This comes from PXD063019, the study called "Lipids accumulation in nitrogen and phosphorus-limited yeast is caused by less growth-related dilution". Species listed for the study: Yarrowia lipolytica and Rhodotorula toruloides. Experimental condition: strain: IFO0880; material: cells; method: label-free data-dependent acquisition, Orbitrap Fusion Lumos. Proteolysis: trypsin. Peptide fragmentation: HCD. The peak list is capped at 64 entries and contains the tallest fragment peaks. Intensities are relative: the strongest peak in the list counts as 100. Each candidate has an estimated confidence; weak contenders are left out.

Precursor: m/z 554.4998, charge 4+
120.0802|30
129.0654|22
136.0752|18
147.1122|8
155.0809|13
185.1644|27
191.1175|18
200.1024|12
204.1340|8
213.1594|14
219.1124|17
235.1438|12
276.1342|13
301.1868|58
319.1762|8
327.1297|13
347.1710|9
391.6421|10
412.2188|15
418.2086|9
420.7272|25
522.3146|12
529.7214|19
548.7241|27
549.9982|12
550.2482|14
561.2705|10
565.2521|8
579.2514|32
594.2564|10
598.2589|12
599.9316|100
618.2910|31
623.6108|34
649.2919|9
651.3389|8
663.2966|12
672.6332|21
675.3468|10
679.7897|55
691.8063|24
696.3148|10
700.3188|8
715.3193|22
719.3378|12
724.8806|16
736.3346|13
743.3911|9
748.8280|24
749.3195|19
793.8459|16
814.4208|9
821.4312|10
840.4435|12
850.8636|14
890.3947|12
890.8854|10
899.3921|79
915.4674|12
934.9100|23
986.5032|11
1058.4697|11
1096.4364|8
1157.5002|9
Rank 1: no confident match
Neutral mass: 2213.970 Da